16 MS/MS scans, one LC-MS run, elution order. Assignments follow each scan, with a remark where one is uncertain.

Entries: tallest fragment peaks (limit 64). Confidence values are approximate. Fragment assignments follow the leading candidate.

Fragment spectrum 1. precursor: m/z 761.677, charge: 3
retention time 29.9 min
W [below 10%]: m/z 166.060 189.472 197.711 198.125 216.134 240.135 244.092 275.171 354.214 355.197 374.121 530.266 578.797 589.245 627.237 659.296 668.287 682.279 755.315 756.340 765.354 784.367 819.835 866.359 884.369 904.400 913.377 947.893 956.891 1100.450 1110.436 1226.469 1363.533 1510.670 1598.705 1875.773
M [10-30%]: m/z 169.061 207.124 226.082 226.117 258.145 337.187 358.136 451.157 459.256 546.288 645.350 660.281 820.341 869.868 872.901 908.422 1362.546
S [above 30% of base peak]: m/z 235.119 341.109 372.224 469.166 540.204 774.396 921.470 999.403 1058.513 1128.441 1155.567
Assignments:
mz,ion
921.470,y8
1128.441,b11
1155.567,y10
999.403,b10
372.224,y3
469.166,b5
540.204,b6
341.109,b4
774.396,y7
1058.513,y9
235.119,internal-PH
226.117,internal-PQ
645.350,y6
1362.546,b13
226.082,b3
169.061,b2
546.288,y5
207.124,internal-PH-CO
451.157,b5-H2O
459.256,y4
258.145,y2-NH3
1510.670,y13-H2O
1110.436,b11-H2O
244.092,internal-DQ
947.893,b18-NH3(2+)
1100.450,a11
627.237,b7
819.835,b15(2+)
216.134,internal-SK
755.315,b14(2+)
866.359,b9-H2O
884.369,b9
275.171,y2
756.340,y13-NH3(2+)
355.197,y3-NH3
374.121,internal-EDE
198.125,internal-PQ-CO
354.214,y3-H2O
Putative peptide: AN(-nh3)GDQASKEDEPHFEVSSPQK [0.70]
Observed mass: 2282.009 Da

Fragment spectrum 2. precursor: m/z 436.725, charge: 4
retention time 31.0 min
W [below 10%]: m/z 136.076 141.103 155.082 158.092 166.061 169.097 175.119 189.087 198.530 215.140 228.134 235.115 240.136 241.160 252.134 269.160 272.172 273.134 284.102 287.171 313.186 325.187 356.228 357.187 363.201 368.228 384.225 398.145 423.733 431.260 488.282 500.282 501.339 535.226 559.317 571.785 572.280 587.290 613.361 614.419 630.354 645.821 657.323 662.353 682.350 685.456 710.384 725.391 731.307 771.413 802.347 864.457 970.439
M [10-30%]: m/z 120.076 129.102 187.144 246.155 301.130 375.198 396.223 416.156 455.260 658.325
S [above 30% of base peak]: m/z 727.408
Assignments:
mz,ion
727.408,y7
246.155,y2
455.260,b5
375.198,y3
416.156,internal-DYH
301.130,internal-YH
175.119,y1
287.171,b3
136.076,immonium Y
169.097,internal-AP
356.228,a4
384.225,b4
630.354,y6
559.317,y5
269.160,b3-H2O
273.134,internal-YH-CO
240.136,internal-APA
141.103,internal-AP-CO
228.134,b5(2+)
357.187,y3-H2O
368.228,internal-KAPA
158.092,y1-NH3
423.733,y8-H2O(2+)
571.785,y10(2+)
488.282,y4
710.384,y7-NH3
Putative peptide: SKAPAFDYHPAAIEAR [0.99]
Chemical formula: C79H118N22O23
Calculated mass: 1742.8740 Da
Backbone bonds with an ion: 11 of 15
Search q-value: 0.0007
Species: Sordaria macrospora
Observed mass: 1742.871 Da

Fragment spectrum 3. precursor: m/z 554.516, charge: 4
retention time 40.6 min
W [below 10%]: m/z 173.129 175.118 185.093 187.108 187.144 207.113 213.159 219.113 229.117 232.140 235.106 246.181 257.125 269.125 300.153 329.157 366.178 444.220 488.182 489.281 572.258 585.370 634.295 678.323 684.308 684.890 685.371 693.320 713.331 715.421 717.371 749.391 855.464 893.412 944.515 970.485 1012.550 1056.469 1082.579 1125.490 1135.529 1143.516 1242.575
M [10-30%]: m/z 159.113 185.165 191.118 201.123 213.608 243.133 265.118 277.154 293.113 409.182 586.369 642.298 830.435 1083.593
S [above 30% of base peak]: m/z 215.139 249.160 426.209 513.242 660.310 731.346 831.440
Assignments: none
Putative peptide: no reliable match
Observed mass: 2214.035 Da

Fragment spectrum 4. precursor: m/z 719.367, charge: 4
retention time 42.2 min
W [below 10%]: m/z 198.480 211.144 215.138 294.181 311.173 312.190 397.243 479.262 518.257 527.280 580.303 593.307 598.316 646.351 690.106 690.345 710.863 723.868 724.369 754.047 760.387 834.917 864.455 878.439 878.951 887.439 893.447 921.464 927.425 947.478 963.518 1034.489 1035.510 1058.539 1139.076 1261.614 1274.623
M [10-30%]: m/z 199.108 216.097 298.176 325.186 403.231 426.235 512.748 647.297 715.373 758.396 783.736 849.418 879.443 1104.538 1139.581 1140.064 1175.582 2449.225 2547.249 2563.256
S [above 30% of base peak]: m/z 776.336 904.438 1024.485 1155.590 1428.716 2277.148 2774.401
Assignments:
mz,ion
2277.148,y21
904.438,y7
1428.716,y13
776.336,y6
1175.582,y10
2563.256,y24
1104.538,y9
403.231,y3
2449.225,y23
199.108,b2
325.186,internal-PLN
426.235,b4
216.097,internal-NT
647.297,y5
298.176,internal-PIS
312.190,b3
211.144,internal-PL
518.257,y4
294.181,b3-H2O
580.303,b6-H2O
527.280,b5
598.316,b6
1139.076,y21(2+)
723.868,b14(2+)
878.439,y16(2+)
593.307,internal-PISSHA
Putative peptide: TPLNTAPISSHAQQPGVASIKEEDLDR [0.90]
Chemical formula: C122H200N36O44
Calculated mass: 2873.4519 Da
Backbone bonds with an ion: 14 of 26
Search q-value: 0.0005
Species: Sordaria macrospora
Observed mass: 2873.439 Da

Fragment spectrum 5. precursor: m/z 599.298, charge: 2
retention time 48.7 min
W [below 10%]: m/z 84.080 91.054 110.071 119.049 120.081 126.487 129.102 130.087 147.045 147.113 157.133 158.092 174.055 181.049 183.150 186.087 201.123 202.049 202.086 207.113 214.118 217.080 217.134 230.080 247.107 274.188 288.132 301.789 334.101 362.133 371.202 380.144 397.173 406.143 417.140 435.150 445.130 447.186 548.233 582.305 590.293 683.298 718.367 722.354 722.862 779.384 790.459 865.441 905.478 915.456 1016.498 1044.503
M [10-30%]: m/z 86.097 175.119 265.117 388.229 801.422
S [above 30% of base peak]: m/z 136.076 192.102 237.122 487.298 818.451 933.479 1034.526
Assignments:
mz,ion
136.076,immonium Y
933.479,y7
487.298,y4
237.122,a2
1034.526,y8
818.451,y6
388.229,y3
265.117,b2
86.097,immonium L/I
801.422,y6-NH3
175.119,y1
334.101,internal-DW(diox)
435.150,internal-TDW(diox)
274.188,y2
217.080,internal-TD
247.107,b2-H2O
362.133,b3-H2O
380.144,b3
447.186,internal-DW(diox)I
371.202,y3-NH3
548.233,internal-TDW(diox)I
417.140,internal-TDW(diox)-H2O
214.118,internal-VN
590.293,precursor-H2O(2+)
158.092,y1-NH3
Putative peptide: YTDW(diox)IVNVR [0.90]
Chemical formula: C54H80N14O17
Calculated mass: 1196.5826 Da
Backbone bonds with an ion: 7 of 8
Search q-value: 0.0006
Species: Sordaria macrospora
Observed mass: 1196.581 Da

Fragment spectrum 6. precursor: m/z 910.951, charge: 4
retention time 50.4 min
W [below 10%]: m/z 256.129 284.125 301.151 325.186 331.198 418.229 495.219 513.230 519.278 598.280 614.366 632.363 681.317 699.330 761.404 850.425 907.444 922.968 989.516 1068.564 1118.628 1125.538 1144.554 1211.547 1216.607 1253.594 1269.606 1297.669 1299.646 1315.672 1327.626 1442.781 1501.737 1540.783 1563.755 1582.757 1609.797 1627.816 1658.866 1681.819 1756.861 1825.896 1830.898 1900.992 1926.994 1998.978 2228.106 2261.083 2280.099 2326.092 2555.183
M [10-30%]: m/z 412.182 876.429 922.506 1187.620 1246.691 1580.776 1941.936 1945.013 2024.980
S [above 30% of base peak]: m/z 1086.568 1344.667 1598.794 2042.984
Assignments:
mz,ion
1086.568,y10
1598.794,y15
1344.667,b11
2042.984,b18
922.506,b8-H3PO4
1187.620,y11
1580.776,y15-H2O
1246.691,b11-H3PO4
2024.980,b18-H2O
876.429,y8
1945.013,b18-H3PO4
412.182,internal-PGEQ
1941.936,b17
1540.783,b13
1216.607,b10
284.125,internal-PGE
513.230,internal-PGEQT
1315.672,y12
761.404,y7
614.366,b5
1501.737,y14
1297.669,y12-H2O
519.278,y5
598.280,internal-PVSEGQ
989.516,y9
2326.092,b21
1756.861,b15
1118.628,b10-H3PO4
850.425,y16(2+)
325.186,internal-PVQ
1627.816,b14
632.363,y6
331.198,y3
2555.183,b23
1609.797,b14-H2O
418.229,y4
1681.819,y16-H2O
2280.099,y22-NH3
1269.606,b23-NH3(2+)
2228.106,b21-H3PO4
907.444,b16(2+)
1658.866,b15-H3PO4
1068.564,y10-H2O
1327.626,b11-NH3
256.129,internal-TPG
Putative peptide: SIKERPQT(ph)PVQPVSEGQTPGEQTPIDELTSSPK [0.95]
Chemical formula: C152H251N42O59P
Calculated mass: 3639.7669 Da
Backbone bonds with an ion: 20 of 32
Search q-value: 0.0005
Species: Sordaria macrospora
Observed mass: 3639.775 Da

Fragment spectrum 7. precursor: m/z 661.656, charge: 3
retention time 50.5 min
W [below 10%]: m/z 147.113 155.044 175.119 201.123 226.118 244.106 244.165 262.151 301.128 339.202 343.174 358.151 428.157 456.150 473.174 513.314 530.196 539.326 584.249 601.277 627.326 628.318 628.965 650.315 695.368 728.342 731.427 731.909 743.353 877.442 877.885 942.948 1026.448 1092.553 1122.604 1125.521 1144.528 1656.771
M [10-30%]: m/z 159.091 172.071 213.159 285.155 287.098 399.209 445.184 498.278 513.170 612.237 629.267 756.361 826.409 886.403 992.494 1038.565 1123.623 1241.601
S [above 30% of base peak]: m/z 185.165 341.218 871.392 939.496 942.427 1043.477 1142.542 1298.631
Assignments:
mz,ion
1043.477,y9
185.165,a2
1142.542,y10
1298.631,y12
942.427,y8
871.392,y7
213.159,b2
756.361,y6
287.098,internal-N(deam)GN
172.071,internal-GN
399.209,y3
498.278,y4
1241.601,y11
159.091,immonium W
262.151,y2
627.326,y5
175.119,y1
473.174,internal-N(deam)GNW
1125.521,y10-NH3
301.128,internal-NW
201.123,internal-VT
358.151,internal-GNW
343.174,internal-WGV
244.106,internal-WG
1026.448,y9-NH3
Putative peptide: VLN(deam)GNWGVVTADEEVHSR [0.75] or VLNGN(deam)WGVVTADEEVHSR [0.10]
Same sequence; the site is what is uncertain.
Species: Sordaria macrospora
Observed mass: 1981.946 Da

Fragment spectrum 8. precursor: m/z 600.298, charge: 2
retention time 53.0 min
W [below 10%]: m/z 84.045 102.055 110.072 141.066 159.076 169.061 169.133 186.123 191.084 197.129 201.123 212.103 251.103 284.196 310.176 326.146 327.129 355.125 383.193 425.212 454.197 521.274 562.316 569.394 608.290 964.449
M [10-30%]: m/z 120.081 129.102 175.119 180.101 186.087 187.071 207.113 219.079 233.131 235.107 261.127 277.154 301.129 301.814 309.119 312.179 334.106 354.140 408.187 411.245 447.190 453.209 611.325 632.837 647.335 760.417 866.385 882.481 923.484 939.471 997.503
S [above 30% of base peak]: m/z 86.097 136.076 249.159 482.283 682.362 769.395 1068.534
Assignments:
mz,ion
769.395,y7
86.097,immonium L/I
682.362,y6
482.283,y4
1068.534,y10
175.119,y1
611.325,y5
882.481,y8
997.503,y9
312.179,y2
411.245,y3
84.045,immonium E-H2O
102.055,immonium E
110.072,immonium H
Putative peptide: MADISAEAVHR [0.99]
Chemical formula: C49H82N16O17S
Calculated mass: 1198.5765 Da
Backbone bonds with an ion: 10 of 10
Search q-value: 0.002
Species: Sordaria macrospora
Observed mass: 1198.581 Da

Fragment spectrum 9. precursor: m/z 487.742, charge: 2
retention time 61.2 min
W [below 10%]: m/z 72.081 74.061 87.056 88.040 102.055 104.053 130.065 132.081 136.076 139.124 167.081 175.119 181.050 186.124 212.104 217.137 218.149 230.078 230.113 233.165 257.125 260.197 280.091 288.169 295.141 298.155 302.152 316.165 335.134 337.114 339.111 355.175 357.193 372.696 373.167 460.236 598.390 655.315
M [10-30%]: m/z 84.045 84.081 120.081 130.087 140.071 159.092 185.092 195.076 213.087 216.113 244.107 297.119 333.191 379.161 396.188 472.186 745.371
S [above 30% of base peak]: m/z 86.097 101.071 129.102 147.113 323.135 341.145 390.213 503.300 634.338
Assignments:
mz,ion
341.145,b3
390.213,y3
323.135,b3-H2O
147.113,y1
503.300,y4
86.097,immonium L/I
634.338,y5
101.071,immonium Q
129.102,y1-H2O
159.092,immonium W
130.087,y1-NH3
333.191,y2
185.092,a2
84.081,immonium K-NH3
472.186,b4
84.045,immonium E-H2O
244.107,internal-GW
745.371,y6-NH3
195.076,b2-H2O
213.087,b2
216.113,internal-GW-CO
104.053,immonium M
212.104,internal-T(-h2o)Q
302.152,internal-MLG
316.165,y2-NH3
102.055,a1
357.193,internal-LGW
Putative peptide: ET(-h2o)QMLGWK [0.55] or E(-h2o)TQMLGWK [0.35]
Same sequence; the site is what is uncertain.
Species: Sordaria macrospora
Observed mass: 973.469 Da

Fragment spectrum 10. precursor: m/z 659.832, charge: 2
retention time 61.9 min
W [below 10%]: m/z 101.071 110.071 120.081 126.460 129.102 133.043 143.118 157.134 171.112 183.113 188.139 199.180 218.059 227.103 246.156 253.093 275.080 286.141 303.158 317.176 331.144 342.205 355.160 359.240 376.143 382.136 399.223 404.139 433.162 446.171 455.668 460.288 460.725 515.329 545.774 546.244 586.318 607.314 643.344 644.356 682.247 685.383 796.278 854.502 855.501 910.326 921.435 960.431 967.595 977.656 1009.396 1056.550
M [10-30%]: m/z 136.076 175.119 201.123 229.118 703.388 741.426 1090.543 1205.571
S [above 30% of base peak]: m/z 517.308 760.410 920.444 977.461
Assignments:
mz,ion
977.461,y9
760.410,y7
517.308,y5
920.444,y8
229.118,b2
703.388,y6
1090.543,y10
201.123,a2
175.119,y1
1205.571,y11
246.156,y2
359.240,y3
331.144,internal-IGC(cam)
460.288,y4
133.043,immonium C(cam)
218.059,internal-GC(cam)
342.205,b3
460.725,y8(2+)
286.141,internal-DIG
446.171,internal-DIGC(cam)
399.223,b4
171.112,internal-IG
545.774,y10(2+)
960.431,b9
143.118,internal-IG-CO
275.080,internal-GC(cam)G
404.139,internal-C(cam)GW
685.383,y6-H2O
Putative peptide: LDIGC(cam)GWGTLAR [0.99]
Chemical formula: C57H91N17O17S
Calculated mass: 1317.6500 Da
Backbone bonds with an ion: 11 of 11
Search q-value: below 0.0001
Species: Sordaria macrospora
Observed mass: 1317.649 Da

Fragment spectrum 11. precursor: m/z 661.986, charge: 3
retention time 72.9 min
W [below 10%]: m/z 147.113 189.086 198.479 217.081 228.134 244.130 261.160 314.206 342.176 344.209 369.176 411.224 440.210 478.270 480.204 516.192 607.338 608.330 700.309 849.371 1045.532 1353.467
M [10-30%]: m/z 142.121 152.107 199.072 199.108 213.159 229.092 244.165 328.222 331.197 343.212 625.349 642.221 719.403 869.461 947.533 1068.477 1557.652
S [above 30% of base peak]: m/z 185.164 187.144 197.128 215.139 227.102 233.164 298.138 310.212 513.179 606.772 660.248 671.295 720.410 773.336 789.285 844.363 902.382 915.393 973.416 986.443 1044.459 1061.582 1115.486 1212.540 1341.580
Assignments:
mz,ion
1341.580,y10
310.212,b3-H2O
187.144,a2
215.139,b2
1115.486,y8
671.295,y10(2+)
973.416,y6
789.285,y4
298.138,internal-PEA
902.382,y5
197.128,b2-H2O
1044.459,y7
642.221,y3
869.461,b8
328.222,b3
1557.652,y12
625.349,b6-H2O
147.113,y1
314.206,internal-TLV
440.210,internal-PEAAA
369.176,internal-PEAA
Putative peptide: LTLVSEPEAAALFC(gsh)SK [0.85]
Chemical formula: C85H138N20O30S2
Calculated mass: 1982.9329 Da
Backbone bonds with an ion: 11 of 15
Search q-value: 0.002
Species: Sordaria macrospora
Observed mass: 1982.936 Da

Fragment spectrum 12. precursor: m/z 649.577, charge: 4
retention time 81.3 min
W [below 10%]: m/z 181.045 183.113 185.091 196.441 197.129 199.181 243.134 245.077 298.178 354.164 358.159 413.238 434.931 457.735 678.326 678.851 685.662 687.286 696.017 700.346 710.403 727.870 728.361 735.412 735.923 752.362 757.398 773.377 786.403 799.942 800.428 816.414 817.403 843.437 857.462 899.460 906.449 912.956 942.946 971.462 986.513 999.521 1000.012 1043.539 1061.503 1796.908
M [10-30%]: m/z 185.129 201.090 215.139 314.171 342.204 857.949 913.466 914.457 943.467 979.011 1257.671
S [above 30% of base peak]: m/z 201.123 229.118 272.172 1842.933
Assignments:
mz,ion
201.123,a2
272.172,y2
229.118,b2
1842.933,y16-H3PO4
1257.671,y11-H3PO4
185.129,internal-LA
314.171,internal-LAE
342.204,b3
215.139,internal-EL-CO
243.134,internal-EL
728.361,y18(3+)
245.077,internal-ED
413.238,b4
678.326,y11(2+)
857.462,y15-H3PO4(2+)
799.942,y14-H3PO4(2+)
358.159,internal-LED
687.286,y5
906.449,y15(2+)
727.870,y12(2+)
735.412,y13-H3PO4(2+)
Putative peptide: DILAELEDELVSKAPERPHT(ph)PR [0.50] or DILAELEDELVS(ph)KAPERPHTPR [0.45]
Same sequence; the site is what is uncertain.
Species: Sordaria macrospora
Observed mass: 2594.279 Da

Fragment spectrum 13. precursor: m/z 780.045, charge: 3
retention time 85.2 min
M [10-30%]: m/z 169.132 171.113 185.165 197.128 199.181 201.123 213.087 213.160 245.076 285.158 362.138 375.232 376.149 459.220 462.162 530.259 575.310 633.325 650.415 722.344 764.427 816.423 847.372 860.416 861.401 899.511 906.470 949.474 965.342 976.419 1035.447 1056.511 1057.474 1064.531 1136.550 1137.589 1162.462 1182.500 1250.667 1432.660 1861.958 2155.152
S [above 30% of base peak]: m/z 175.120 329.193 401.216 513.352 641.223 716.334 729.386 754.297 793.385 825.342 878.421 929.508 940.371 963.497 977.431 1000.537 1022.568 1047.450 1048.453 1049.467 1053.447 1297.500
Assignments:
mz,ion
175.120,y1
401.216,y3
716.334,y5
1047.450,y8
1048.453,y8 13C
530.259,y4
847.372,y6
285.158,b4
976.419,y7
Putative peptide: GVAGVASSYLPTSVAEMWEPER as its M+2 isotope [0.90]
Chemical formula: C103H158N26O34S
Calculated mass: 2335.1154 Da
Backbone bonds with an ion: 8 of 21
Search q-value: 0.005
Species: Sordaria macrospora
Observed mass: 2337.113 Da (M+2 peak)

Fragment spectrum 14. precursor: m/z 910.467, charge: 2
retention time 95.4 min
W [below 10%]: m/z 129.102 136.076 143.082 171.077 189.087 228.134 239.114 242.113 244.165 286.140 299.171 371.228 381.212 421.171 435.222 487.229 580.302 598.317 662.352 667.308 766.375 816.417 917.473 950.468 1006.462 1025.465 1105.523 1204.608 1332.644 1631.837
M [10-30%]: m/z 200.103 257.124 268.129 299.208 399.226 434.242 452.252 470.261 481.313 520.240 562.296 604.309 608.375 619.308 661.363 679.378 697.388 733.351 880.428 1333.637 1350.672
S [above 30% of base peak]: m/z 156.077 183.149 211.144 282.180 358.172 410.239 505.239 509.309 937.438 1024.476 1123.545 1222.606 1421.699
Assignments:
mz,ion
1123.545,y10
1024.476,y9
410.239,internal-PLAQ
1222.606,y11
211.144,internal-PL
505.239,y4
282.180,internal-PLA
1421.699,y13
183.149,internal-PL-CO
156.077,y1
937.438,y8
509.309,internal-PLAQV
358.172,y3
1333.637,y12-NH3
1350.672,y12
257.124,y2
268.129,b3-H2O
604.309,y5
452.252,b5-H2O
608.375,internal-PLAQVV
200.103,internal-AQ
880.428,y7
733.351,y6
399.226,b4
679.378,b7-H2O
470.261,b5
697.388,b7
1105.523,y10-H2O
580.302,b6-H2O
299.171,internal-AQV
1332.644,y12-H2O
371.228,a4
816.417,y15(2+)
421.171,internal-SGFE
286.140,b3
381.212,b4-H2O
239.114,y2-H2O
598.317,b6
228.134,internal-QV
1006.462,y9-H2O
171.077,b2-H2O
189.087,b2
487.229,y4-H2O
1631.837,y15
1204.608,y11-H2O
Putative peptide: STPLAQVVSGFEVFTTH [0.99]
Chemical formula: C83H126N20O26
Calculated mass: 1818.9152 Da
Backbone bonds with an ion: 15 of 16
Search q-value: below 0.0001
Species: Sordaria macrospora
Observed mass: 1818.919 Da

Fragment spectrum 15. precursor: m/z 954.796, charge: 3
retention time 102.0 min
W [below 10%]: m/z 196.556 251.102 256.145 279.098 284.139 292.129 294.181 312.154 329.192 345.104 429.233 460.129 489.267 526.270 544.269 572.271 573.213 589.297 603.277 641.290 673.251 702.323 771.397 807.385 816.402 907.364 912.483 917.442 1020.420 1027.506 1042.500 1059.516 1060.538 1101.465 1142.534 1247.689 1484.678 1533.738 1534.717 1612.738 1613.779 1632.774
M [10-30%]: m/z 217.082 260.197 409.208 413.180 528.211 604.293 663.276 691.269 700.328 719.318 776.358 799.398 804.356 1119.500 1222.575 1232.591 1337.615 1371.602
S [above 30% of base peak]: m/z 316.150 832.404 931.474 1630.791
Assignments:
mz,ion
1630.791,y14
832.404,y7
931.474,y8
316.150,b3
700.328,internal-PPVDYQ
528.211,internal-PWED
409.208,internal-PPVD
691.269,internal-PWEDY
804.356,internal-PWEDYI
719.318,y6
217.082,b2
413.180,internal-PWE
1119.500,b9
260.197,y2
1232.591,b10
1337.615,y11
604.293,y5
284.139,internal-PW
1533.738,y13
294.181,internal-PPV
489.267,y4
572.271,internal-PPVDY
460.129,internal-DDND
1059.516,y9
1042.500,y9-NH3
256.145,internal-PW-CO
312.154,internal-PVD
345.104,internal-DDN
279.098,internal-DY
251.102,internal-DY-CO
603.277,internal-PVDYQ
1613.779,y14-NH3
807.385,y14-NH3(2+)
292.129,internal-YQ
429.233,b4
526.270,internal-LPWE
Putative peptide: SEVLPWEDYIPPVDYQVIDDNDIK [0.99]
Chemical formula: C131H192N28O44
Calculated mass: 2861.3647 Da
Backbone bonds with an ion: 14 of 23
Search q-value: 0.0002
Species: Sordaria macrospora
Observed mass: 2861.366 Da

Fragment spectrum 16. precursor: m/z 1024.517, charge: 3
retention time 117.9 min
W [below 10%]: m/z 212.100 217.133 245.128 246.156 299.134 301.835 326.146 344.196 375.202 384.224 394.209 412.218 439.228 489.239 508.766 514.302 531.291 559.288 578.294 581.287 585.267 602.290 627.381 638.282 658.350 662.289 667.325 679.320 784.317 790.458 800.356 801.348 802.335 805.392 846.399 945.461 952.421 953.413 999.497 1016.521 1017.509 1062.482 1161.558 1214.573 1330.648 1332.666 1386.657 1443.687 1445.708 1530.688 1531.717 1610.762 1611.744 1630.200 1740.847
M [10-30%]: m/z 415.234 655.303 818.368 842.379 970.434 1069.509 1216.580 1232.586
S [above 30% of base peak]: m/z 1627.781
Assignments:
mz,ion
1627.781,y14
1216.580,y9
970.434,y7
1069.509,y8
818.368,b7
842.379,y6
655.303,b6
1232.586,b11
415.234,internal-PFVA
801.348,b7-NH3
1443.687,y12
514.302,internal-PFVAV
679.320,y5
1062.482,b9
299.134,internal-PSGG
1610.762,y14-NH3
412.218,internal-PSGGI
439.228,internal-PNNL
602.290,internal-PNNLY
627.381,internal-PFVAVL
1740.847,y15
246.156,y2
489.239,y4
326.146,internal-PNN
1161.558,b10
344.196,internal-PFV
1386.657,y11
245.128,y4(2+)
212.100,internal-PN
662.289,y5-NH3
1214.573,b11-H2O
638.282,b6-NH3
953.413,y7-NH3
800.356,b7-H2O
559.288,internal-PSGGIF
375.202,y3
952.421,y7-H2O
805.392,y14-H2O(2+)
Putative peptide: TDPNNLYPFVAVLPSGGIFVQYW(kyn)NEAR [0.90]
Chemical formula: C143H207N35O41
Calculated mass: 3070.5189 Da
Backbone bonds with an ion: 17 of 26
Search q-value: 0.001
Species: Sordaria macrospora
Observed mass: 3070.529 Da

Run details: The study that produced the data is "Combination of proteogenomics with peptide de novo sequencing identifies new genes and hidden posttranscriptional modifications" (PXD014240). The sample was sourced from Sordaria macrospora. Cleaved with trypsin.